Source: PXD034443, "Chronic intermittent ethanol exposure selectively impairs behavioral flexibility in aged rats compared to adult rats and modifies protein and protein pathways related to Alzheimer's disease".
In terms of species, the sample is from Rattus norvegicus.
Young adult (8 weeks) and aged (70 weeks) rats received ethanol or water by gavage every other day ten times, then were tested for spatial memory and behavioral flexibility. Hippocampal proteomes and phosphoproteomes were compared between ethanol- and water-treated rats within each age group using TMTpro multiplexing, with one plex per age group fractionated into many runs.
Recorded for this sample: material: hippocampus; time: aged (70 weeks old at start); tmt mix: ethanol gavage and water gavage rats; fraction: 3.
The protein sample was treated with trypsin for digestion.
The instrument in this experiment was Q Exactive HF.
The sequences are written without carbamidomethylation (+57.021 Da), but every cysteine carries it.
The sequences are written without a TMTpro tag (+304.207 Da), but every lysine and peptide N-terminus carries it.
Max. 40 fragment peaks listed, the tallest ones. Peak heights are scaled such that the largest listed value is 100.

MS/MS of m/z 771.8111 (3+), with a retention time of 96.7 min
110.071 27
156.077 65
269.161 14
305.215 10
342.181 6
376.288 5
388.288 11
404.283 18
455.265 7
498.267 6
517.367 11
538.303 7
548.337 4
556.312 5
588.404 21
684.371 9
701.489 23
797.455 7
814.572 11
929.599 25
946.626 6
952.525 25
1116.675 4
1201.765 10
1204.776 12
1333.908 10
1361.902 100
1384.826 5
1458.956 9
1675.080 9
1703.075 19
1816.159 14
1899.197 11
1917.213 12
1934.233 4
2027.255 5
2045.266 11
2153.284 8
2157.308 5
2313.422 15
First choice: VLALLDKPPFLTQLH
Assignment confidence: 99%
Other contenders: nothing close
Mods: only the fixed ones | Chemical formula: C98[13C]14H183N21[15N]4O26 | Theoretical neutral mass: 2312.4117 Da | Mass error: -0.1 ppm | Share of listed intensity explained: 87% | Cleavages seen: 13 of 14 | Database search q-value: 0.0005 | From protein: Protein kinase C alpha type (Prkca, P05696) | Protein positions: 390-404 | Protein's organism: Rattus norvegicus | Observed mass: 2312.411 Da | Peptide ends: one end was not made by the enzyme | Order not shown by the fragments: P9-F10
Fragment ions:
Imm-H	110.071
y(1)	156.077
y(2)	269.161
tag ion	305.215
internal-PPF	342.181
a(1)	376.288
b(1)	404.283
internal-PPFL	455.265
y(4)	498.267
b(2)	517.367
internal-DK	548.337
internal-PPFLT	556.312
b(3)	588.404
internal-PPFLTQ	684.371
b(4)	701.489
b(5)	814.572
b(6)	929.599
y(8)	952.525
a(7)	1333.908
b(7)	1361.902
y(9)	1384.826
b(8)	1458.956
a(10)	1675.080
b(10)	1703.075
b(11)	1816.159
b(12)-H2O	1899.197
b(12)	1917.213
b(13)-H2O	2027.255
b(13)	2045.266
precursor	2313.422